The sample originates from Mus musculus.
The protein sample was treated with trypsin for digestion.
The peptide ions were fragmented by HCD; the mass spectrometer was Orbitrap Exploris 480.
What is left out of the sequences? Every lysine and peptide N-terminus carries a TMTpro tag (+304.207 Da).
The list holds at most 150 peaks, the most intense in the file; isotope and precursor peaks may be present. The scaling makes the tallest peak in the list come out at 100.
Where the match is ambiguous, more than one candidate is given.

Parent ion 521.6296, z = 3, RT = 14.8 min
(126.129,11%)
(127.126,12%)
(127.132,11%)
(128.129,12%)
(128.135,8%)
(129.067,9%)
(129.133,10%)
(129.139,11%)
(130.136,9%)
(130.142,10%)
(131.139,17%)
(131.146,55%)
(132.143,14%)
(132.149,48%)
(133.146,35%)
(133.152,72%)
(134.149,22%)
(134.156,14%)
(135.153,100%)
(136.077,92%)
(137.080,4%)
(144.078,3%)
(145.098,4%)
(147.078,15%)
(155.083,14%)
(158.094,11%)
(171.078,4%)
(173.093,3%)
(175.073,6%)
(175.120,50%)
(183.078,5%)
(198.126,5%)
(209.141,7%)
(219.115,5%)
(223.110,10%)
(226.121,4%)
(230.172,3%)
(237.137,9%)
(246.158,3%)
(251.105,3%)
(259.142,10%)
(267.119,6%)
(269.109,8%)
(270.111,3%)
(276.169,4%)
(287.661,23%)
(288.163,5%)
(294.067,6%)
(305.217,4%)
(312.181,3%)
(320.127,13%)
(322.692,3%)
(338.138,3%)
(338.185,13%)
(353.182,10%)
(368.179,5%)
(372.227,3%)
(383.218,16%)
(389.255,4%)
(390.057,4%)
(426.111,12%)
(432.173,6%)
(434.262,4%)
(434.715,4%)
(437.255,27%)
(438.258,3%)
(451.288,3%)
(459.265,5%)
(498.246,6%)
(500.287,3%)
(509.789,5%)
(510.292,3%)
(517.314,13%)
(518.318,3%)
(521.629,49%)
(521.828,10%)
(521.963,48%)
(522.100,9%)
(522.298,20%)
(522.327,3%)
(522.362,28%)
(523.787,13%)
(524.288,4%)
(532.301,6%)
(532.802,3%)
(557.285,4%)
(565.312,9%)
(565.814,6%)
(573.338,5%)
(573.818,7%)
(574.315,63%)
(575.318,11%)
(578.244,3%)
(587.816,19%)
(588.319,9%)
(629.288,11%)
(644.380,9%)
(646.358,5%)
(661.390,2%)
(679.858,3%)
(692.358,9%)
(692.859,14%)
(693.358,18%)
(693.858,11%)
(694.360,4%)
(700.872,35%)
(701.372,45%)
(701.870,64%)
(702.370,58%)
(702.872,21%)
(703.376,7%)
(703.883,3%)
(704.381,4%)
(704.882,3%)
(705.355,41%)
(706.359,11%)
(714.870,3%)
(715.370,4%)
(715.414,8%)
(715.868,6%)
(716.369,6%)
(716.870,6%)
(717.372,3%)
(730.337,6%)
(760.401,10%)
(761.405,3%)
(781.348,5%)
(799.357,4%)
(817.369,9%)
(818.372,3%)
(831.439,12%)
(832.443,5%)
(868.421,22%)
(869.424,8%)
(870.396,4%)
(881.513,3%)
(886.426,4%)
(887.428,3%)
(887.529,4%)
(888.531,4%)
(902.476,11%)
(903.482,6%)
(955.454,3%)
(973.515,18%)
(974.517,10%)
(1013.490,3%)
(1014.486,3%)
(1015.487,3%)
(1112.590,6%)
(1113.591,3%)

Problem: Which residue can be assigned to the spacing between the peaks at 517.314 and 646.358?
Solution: The match is glutamate (E): gap 129.044, residue mass 129.043.

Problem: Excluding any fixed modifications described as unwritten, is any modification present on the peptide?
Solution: The answer is no.

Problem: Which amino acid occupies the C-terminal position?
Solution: R = arginine.

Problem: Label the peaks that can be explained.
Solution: 175.120 y1 +R, 276.169 y2 +T, 389.255 y3 +L, 517.314 y4 +Q, 646.358 y5 +E, 760.401 y6 +N, 831.439 y7 +A, 902.476 y8 +A, 973.515 y9 +A, 565.312 y10^2 +R, 434.262 b1 +E, 459.265 b6^2, 523.787 b7^2 +E, 587.816 b8^2 +Q, 158.094 y1-17, 259.142 y2-17, 372.227 y3-17, 500.287 y4-17, 1112.590 y10-17, 573.338 b2-17, 644.380 b3-17, 322.692 b3-17^2, 715.414 b4-17, 521.629 p^3, 305.217 tag ion, 126.129 reporter ion, 127.126 reporter ion, 127.132 reporter ion, 128.129 reporter ion, 128.135 reporter ion, 129.133 reporter ion, 129.139 reporter ion, 130.136 reporter ion, 130.142 reporter ion, 131.139 reporter ion, 131.146 reporter ion, 132.143 reporter ion, 132.149 reporter ion, 133.146 reporter ion, 133.152 reporter ion, 134.149 reporter ion, 134.156 reporter ion, 135.153 reporter ion, 518.318 y4+i, 521.963 p^3+i, 522.298 p^3+2i, 524.288 b7^2+i, 565.814 y10^2+i, 588.319 b8^2+i, 761.405 y6+i, 832.443 y7+i, 903.482 y8+i, 974.517 y9+i, 1113.591 y10-17+i

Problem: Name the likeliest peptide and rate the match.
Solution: ERAAANEQLTR [99%]